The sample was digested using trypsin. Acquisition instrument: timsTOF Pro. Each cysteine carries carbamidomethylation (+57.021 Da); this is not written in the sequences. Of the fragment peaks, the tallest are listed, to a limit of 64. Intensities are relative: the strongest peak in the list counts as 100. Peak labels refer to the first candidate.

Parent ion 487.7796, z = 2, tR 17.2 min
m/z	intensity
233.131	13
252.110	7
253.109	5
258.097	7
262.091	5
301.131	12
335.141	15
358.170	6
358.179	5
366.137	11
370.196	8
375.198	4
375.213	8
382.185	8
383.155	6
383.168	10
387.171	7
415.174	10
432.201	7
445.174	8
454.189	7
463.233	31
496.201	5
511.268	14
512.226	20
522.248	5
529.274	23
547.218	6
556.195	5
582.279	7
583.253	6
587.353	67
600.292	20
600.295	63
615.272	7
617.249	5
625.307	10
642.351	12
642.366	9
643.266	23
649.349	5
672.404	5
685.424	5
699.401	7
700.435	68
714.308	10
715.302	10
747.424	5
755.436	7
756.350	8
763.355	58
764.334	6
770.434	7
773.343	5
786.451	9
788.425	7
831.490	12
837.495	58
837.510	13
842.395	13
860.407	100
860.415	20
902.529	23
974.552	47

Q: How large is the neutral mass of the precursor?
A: Taking the proton mass 1.00728 off the m/z and then multiplying by 2 gives 973.545 Da.

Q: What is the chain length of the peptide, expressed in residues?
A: 8 residues.

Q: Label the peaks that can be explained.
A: 375.198 is y3 +AER, 587.353 is y5 +VL, 700.435 is y6 +L, 837.495 is y7 +H, 358.170 is y3-NH3, 370.196 is b3-H2O, 974.552 is precursor

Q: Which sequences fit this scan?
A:
  HHLVLAER | 0.99

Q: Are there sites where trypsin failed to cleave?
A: Zero missed sites.

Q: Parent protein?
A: Dihydroxy-acid dehydratase (CA606_06105, A0A290MWG7), residues 65 to 72.

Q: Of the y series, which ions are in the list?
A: y3, y5, y6 and y7.

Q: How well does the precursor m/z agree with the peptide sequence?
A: -1.1 ppm, based on a calculated m/z of 487.7802.